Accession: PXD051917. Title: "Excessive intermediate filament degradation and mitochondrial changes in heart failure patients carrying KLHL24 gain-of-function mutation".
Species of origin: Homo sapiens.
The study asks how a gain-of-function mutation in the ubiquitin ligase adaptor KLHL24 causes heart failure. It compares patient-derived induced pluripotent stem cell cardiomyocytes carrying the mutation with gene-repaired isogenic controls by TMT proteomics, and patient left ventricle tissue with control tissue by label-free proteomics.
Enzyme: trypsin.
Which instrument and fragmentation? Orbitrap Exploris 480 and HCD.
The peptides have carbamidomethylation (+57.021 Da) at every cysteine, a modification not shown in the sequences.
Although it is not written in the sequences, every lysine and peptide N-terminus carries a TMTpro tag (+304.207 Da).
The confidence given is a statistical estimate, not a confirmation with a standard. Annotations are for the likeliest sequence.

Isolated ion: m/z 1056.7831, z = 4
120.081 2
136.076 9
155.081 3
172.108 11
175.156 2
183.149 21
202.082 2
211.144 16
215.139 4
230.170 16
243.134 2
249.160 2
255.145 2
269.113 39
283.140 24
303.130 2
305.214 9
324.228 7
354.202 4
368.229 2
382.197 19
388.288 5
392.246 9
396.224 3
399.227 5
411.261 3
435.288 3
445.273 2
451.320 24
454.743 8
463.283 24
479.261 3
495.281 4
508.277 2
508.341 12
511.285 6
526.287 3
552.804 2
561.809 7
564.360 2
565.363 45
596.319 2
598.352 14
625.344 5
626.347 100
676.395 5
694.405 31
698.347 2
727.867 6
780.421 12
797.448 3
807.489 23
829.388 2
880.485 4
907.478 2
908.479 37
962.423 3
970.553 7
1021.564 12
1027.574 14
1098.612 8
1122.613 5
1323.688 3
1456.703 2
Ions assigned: 451.32 is y1 | 508.34 is y2 | 565.36 is y3 | 694.41 is y4 | 807.49 is y5 | 970.55 is y6 | 1027.57 is y7 | 1098.61 is y8 | 676.40 is y4-H2O | 283.14 is int. PGQ | 324.23 is int. PIL | 396.22 is int. PGQI | 411.26 is int. PILS | 526.29 is int. PILSD | 120.08 is immonium F | 136.08 is immonium Y | 305.21 is intact tag
Assignment: APILSDSSCKSAYPGQITSN(+0.98)MFCAGYLEGGK selected as M+1, probability 60%; or APILSDSSCKSAYPGQ(+0.98)ITSNMFCAGYLEGGK selected as M+1, probability 15%; or APILSDSSCKSAYPGQITSNMFCAGYLEGGK selected as M+2, probability 10%
A deamidated peptide is hard to tell from a heavier isotope of the unmodified one.